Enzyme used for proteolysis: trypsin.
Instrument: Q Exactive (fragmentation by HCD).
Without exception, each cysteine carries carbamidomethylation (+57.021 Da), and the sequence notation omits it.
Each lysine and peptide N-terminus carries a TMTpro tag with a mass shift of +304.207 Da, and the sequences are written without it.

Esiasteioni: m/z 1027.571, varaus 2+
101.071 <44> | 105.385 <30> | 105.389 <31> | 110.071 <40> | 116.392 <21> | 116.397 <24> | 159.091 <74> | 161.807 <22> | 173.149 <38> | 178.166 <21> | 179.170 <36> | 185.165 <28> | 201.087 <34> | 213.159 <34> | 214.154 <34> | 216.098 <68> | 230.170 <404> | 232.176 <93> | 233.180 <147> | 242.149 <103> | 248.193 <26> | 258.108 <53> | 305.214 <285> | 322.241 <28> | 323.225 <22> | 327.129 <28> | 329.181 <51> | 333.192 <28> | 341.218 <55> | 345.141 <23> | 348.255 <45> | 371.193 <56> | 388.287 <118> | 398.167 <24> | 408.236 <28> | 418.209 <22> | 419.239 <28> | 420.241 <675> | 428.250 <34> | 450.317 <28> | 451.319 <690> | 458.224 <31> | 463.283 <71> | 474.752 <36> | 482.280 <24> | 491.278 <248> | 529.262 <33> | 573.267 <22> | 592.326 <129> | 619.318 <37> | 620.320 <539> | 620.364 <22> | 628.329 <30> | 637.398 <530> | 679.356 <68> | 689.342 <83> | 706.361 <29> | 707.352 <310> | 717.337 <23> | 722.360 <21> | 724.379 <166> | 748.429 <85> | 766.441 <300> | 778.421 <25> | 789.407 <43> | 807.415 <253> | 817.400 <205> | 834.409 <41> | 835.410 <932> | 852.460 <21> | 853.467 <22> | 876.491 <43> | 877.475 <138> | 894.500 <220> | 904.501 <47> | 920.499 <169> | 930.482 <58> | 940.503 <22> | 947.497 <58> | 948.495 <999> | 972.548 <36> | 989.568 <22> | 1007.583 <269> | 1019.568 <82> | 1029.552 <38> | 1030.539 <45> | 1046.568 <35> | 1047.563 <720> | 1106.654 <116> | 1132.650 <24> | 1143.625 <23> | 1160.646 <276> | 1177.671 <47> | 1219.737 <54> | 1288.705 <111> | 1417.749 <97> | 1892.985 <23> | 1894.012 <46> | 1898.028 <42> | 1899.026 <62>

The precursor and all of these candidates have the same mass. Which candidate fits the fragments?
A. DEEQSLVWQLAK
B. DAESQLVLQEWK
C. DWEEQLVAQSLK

The answer is DAESQLVLQEWK, option B.

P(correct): 99%
Fragment assignments:
ion	m/z
immonium Q	101.071
immonium W	159.091
LV-CO internal	185.165
AE internal	201.087
LV internal	213.159
QL-CO internal	214.154
SQ internal	216.098
QL internal	242.149
QE internal	258.108
intact tag	305.214
ESQ-H2O internal	327.129
SQL internal	329.181
QLV internal	341.218
ESQ internal	345.141
LQE internal	371.193
b1	420.241
SQLV internal	428.250
y1	451.319
ESQL internal	458.224
a2	463.283
b2	491.278
a3	592.326
b3	620.320
y2	637.398
a4	679.356
b4-H2O	689.342
b4	707.352
y3-H2O	748.429
y3	766.441
a5	807.415
b5-H2O	817.400
b5	835.410
y4-H2O	876.491
y4-NH3	877.475
y4	894.500
a6	920.499
b6-H2O	930.482
b6	948.495
y5-H2O	989.568
y5	1007.583
a7	1019.568
b7-H2O	1029.552
b7-NH3	1030.539
b7	1047.563
y6	1106.654
a8	1132.650
b8-NH3	1143.625
b8	1160.646
y7	1219.737
b9	1288.705
b10	1417.749